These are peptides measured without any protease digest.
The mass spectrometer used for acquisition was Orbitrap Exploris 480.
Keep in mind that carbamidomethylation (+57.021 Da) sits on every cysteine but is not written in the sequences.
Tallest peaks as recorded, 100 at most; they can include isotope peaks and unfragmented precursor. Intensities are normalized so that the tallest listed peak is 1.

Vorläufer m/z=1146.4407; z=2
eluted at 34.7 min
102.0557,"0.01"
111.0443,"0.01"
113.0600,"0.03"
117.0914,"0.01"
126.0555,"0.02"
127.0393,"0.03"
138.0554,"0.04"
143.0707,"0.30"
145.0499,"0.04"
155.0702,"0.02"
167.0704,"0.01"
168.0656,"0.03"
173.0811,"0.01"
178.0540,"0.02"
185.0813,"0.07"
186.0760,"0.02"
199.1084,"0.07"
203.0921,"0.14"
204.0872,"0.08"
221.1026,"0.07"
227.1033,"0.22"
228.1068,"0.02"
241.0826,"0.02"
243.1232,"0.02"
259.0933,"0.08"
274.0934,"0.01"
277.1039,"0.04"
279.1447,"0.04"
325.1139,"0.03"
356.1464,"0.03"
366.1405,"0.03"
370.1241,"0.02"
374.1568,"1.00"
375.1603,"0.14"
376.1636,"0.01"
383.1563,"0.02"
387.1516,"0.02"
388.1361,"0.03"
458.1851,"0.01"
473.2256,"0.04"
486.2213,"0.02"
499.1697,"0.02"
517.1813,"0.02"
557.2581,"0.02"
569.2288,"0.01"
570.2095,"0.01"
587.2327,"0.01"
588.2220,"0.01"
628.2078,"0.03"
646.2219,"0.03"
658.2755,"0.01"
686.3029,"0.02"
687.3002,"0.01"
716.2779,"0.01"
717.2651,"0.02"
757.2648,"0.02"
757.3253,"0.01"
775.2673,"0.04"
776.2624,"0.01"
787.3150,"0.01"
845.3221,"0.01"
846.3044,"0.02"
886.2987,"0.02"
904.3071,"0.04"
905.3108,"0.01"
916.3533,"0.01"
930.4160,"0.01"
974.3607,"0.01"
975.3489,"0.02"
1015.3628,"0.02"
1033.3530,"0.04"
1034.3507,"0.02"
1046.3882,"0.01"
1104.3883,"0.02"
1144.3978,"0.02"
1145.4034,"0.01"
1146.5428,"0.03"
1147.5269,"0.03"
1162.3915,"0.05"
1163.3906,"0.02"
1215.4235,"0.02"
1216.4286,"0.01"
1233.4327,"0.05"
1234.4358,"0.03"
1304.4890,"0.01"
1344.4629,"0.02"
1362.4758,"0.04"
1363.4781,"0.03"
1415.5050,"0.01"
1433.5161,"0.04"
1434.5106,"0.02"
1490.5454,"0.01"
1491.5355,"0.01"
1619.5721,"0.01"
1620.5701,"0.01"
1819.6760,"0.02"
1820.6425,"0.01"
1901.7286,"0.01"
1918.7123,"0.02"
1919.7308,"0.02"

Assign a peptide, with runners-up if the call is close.
EEEEEEEEEAEAGEEAVPEE
P(correct): 99%

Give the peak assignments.
102.0557 a(1), 199.1084 internal-PE-CO, 227.1033 internal-PE, 228.1068 internal-PE iso1, 241.0826 b(2)-H2O, 259.0933 b(2), 277.1039 y(2), 356.1464 y(3)-H2O, 370.1241 b(3)-H2O, 374.1568 y(3), 375.1603 y(3) iso1, 376.1636 y(3) iso2, 387.1516 internal-EAGE, 388.1361 b(3), 473.2256 y(4), 499.1697 b(4)-H2O, 517.1813 b(4), 628.2078 b(5)-H2O, 646.2219 b(5), 775.2673 b(6), 886.2987 b(7)-H2O, 904.3071 b(7), 905.3108 b(7) iso1, 930.4160 y(9), 1033.3530 b(8), 1034.3507 b(8) iso1, 1162.3915 b(9), 1163.3906 b(9) iso1, 1215.4235 b(10)-H2O, 1216.4286 b(10)-H2O iso1, 1233.4327 b(10), 1234.4358 b(10) iso1, 1344.4629 b(11)-H2O, 1362.4758 b(11), 1363.4781 b(11) iso1, 1415.5050 b(12)-H2O, 1433.5161 b(12), 1434.5106 b(12) iso1, 1490.5454 b(13), 1619.5721 b(14), 1620.5701 b(14) iso1, 1918.7123 b(17), 1919.7308 b(17) iso1

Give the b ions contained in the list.
b2, b3, b4, b5, b6, b7, b8, b9, b10, b11, b12, b13, b14 and b17.

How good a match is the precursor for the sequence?
m/z calculated: 1146.4377. Resulting error: +2.6 ppm.